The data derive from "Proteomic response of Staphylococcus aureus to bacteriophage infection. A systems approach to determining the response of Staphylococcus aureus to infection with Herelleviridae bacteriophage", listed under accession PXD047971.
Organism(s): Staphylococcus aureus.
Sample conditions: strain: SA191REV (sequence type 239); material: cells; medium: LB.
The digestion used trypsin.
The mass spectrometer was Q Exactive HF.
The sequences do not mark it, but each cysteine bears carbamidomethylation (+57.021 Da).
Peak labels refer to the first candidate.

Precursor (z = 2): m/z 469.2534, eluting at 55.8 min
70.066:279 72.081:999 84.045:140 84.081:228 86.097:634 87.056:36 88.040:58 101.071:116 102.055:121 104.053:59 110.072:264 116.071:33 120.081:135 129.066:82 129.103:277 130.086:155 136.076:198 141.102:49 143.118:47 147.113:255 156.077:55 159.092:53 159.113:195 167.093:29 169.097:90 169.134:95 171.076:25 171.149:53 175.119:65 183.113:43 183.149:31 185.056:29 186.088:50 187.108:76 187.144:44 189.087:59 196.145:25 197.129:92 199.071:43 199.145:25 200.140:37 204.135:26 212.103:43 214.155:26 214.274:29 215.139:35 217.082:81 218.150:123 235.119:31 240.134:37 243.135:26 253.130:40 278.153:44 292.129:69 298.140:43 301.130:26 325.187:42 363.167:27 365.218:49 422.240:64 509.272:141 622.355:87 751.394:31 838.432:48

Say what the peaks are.
y1 = 147.113, y2 = 218.150, y3 = 365.218, y4 = 422.240, y5 = 509.272, y6 = 622.355, y7 = 751.394, y8 = 838.432, b2 = 187.108, y1-H2O = 129.103, y1-NH3 = 130.086, y2-H2O = 200.140, b2-H2O = 169.097, b3-H2O = 298.140, a2 = 159.113, internal SE-CO = 189.087, internal SE-H2O = 199.071, internal EL-CO = 215.139, internal SE = 217.082, internal EL = 243.135, internal SGF = 292.129, internal SGFA = 363.167, imm V = 72.081, imm E-H2O = 84.045, imm K-NH3 = 84.081, imm L/I = 86.097, imm E = 102.055, imm F = 120.081

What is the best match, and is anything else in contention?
{"VSELSGFAK": 0.99}